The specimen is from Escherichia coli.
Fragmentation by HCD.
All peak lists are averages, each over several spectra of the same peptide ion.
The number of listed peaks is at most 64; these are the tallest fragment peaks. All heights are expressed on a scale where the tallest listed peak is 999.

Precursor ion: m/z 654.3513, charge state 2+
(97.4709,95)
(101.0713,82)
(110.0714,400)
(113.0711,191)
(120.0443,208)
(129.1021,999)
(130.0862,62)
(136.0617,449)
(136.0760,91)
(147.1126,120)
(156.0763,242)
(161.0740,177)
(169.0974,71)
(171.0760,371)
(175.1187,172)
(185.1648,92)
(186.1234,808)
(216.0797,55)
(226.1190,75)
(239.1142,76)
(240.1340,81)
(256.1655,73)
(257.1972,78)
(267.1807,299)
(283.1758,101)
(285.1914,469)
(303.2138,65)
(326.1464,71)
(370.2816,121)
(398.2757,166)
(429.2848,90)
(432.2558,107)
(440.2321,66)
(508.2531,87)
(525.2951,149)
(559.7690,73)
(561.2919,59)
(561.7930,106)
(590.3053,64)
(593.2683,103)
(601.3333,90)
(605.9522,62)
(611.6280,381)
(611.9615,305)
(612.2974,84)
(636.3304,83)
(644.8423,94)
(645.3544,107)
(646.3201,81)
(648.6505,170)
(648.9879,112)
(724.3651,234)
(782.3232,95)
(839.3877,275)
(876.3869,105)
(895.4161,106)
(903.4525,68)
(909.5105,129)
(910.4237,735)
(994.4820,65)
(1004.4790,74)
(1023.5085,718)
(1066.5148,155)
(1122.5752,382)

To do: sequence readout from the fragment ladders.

The precursor's neutral mass is 1306.688 Da, given m/z 654.3513 and charge 2+.

y ions, from the C-terminus, starting at water plus a proton (19.018):
y1 147.1126: +128.0948 = K
y2 303.2138: +156.1012 = R
y3 432.2558: +129.0420 = E
y5 724.3651: +292.1093 = a gap that could be E + Y
y6 839.3877: +115.0226 = D
y7 910.4237: +71.0360 = A
y8 1023.5085: +113.0848 = L/I
y9 1122.5752: +99.0667 = V
Spacing between the final y ion and MH+: 185.12 = a gap that could be G + K

Beginning at a proton (1.007), read the b ions from the N-terminus:
b2 186.1234: +185.1161 = a gap that could be G + K
b3 285.1914: +99.0680 = V
b4 398.2757: +113.0843 = L/I

Reading, N- to C-terminus: <185.1161>VLAD<292.1093>ERK (unresolved stretches are given as masses). L stands for leucine or isoleucine, which have the same mass.

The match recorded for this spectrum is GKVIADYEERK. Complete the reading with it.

Gap 185.1161 -> GK (185.116)
Gap 292.1093 -> YE (292.106)
Total: 1306.688 Da calculated, 1306.688 Da from the precursor.

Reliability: confident
Assigned peaks:
y1	147.1126
y2	303.2138
y3	432.2558
y5	724.3651
y6	839.3877
y7	910.4237
y8	1023.5085
y9	1122.5752
y9 2+	561.7930
b2	186.1234
b3	285.1914
b4	398.2757
y1-H2O	129.1021
y1-NH3	130.0862
b2-NH3	169.0974
b3-H2O	267.1807
a3	257.1972
a4	370.2816
Imm-Y	136.0760